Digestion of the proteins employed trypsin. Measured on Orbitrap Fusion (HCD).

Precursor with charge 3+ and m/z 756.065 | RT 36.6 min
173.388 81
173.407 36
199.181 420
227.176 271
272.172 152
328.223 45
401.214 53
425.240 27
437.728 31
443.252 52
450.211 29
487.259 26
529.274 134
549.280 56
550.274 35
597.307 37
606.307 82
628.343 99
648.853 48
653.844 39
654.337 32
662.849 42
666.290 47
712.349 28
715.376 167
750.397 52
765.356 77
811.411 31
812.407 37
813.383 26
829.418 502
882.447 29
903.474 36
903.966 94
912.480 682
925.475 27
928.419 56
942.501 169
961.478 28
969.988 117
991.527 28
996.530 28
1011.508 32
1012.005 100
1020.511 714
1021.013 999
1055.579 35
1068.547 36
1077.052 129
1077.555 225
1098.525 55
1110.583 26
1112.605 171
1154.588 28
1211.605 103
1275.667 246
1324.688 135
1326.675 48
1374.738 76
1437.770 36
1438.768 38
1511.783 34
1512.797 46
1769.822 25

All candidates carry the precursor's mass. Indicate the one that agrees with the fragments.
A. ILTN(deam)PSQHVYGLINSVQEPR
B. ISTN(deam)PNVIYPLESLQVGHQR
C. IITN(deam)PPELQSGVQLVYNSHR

It's A: ILTN(deam)PSQHVYGLINSVQEPR. Looking at matched b and y ions, we get 26 for A, 1 for B and 7 for C.

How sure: confident, 99%
Marked peaks:
- 199.18: a2
- 227.18: b2
- 272.17: y2
- 328.22: b3
- 401.21: y3
- 425.24: b4-H2O
- 437.73: b8-H2O^2
- 443.25: b4
- 450.21: int(PSQH)
- 487.26: b9-H2O^2
- 529.27: y4
- 549.28: int(PSQHV)
- 597.31: b11-H2O^2
- 606.31: b11^2
- 628.34: y5
- 653.84: b12-H2O^2
- 654.34: b12-NH3^2
- 662.85: b12^2
- 715.38: y6
- 750.40: parent-NH3^3
- 811.41: y7-H2O
- 829.42: y7
- 903.47: y16-H2O^2
- 903.97: y16-NH3^2
- 912.48: y16^2
- 925.48: y8-NH3
- 942.50: y8
- 961.48: y17-NH3^2
- 969.99: y17^2
- 991.53: b9
- 1011.51: y18-H2O^2
- 1012.01: y18-NH3^2
- 1020.51: y18^2
- 1021.01: y18^2 M+1
- 1055.58: y9
- 1068.55: y19-NH3^2
- 1077.05: y19^2
- 1077.56: y19^2 M+1
- 1112.61: y10
- 1154.59: b10
- 1211.61: b11
- 1275.67: y11
- 1324.69: b12
- 1374.74: y12
- 1437.77: b13
- 1438.77: b13 M+1
- 1511.78: y13
- 1512.80: y13 M+1